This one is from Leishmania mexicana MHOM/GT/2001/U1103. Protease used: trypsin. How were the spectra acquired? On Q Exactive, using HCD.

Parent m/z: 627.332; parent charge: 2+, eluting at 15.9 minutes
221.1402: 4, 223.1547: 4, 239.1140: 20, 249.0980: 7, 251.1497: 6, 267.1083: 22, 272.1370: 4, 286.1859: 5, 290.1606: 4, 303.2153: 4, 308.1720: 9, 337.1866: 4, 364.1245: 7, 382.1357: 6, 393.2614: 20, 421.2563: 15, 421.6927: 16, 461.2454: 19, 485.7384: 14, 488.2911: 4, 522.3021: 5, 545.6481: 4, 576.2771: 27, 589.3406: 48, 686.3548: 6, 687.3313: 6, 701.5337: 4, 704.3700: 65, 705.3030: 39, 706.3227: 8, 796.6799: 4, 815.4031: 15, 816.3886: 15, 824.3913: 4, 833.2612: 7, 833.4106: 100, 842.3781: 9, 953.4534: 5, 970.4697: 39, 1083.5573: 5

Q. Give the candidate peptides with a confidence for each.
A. LGIHEDTANRK [99%]

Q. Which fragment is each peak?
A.
833.4106 → y_7
704.3700 → y_6
589.3406 → y_5
970.4697 → y_8
267.1083 → int. HE
393.2614 → a_4
239.1140 → int. HE-CO
421.2563 → b_4
815.4031 → y_7-H2O
816.3886 → y_7-NH3
485.7384 → y_8 2+
308.1720 → int. GIH
249.0980 → int. HE-H2O
364.1245 → int. HED-H2O
251.1497 → int. IH
382.1357 → int. HED
686.3548 → y_6-H2O
286.1859 → y_2-NH3
1083.5573 → y_9
953.4534 → y_8-NH3
488.2911 → y_4
223.1547 → int. IH-CO
303.2153 → y_2

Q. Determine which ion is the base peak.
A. The m/z 833.4106 peak is y_7, meaning the last 7 residues (EDTANRK), charge 1+.

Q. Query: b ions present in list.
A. b4.

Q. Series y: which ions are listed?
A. y2, y4, y5, y6, y7, y8 and y9.